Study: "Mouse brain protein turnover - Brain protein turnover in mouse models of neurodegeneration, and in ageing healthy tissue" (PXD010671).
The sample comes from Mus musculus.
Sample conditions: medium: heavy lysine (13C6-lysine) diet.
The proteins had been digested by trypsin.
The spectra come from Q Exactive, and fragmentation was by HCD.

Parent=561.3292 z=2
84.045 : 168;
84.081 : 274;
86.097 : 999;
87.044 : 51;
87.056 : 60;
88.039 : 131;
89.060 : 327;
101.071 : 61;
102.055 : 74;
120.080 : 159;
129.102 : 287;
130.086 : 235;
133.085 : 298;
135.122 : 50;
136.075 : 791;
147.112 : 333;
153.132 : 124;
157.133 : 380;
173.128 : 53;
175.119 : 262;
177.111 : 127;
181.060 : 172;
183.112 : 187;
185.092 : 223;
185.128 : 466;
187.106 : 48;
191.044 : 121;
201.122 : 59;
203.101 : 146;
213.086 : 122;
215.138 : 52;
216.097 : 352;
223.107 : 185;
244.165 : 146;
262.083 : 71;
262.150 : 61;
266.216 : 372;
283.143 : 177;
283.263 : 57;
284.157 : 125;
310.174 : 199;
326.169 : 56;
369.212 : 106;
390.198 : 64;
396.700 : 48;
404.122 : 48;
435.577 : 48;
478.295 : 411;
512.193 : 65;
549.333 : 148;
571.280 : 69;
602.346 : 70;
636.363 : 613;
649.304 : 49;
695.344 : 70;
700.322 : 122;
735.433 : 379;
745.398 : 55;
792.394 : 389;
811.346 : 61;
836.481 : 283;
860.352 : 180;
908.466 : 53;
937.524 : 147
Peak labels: 86.097 is imm. L/I; 88.039 is imm. D; 135.122 is y1-H2O; 153.132 is y1; 157.133 is a2; 185.128 is b2; 266.216 is y2; 310.174 is y6-NH3 2+; 326.169 is int. PDL; 369.212 is b4-H2O; 478.295 is y4; 549.333 is y5; 636.363 is y6; 735.433 is y7; 836.481 is y8; 937.524 is y9
Best match: LATTVSAPDLK(+6.02) (high)
PTMs: a heavy SILAC label on K11
Chemical formula: C43[13C]6H86N12O17
Theoretical neutral mass: 1120.6435 Da
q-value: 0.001
Precursor neutral mass: 1120.644 Da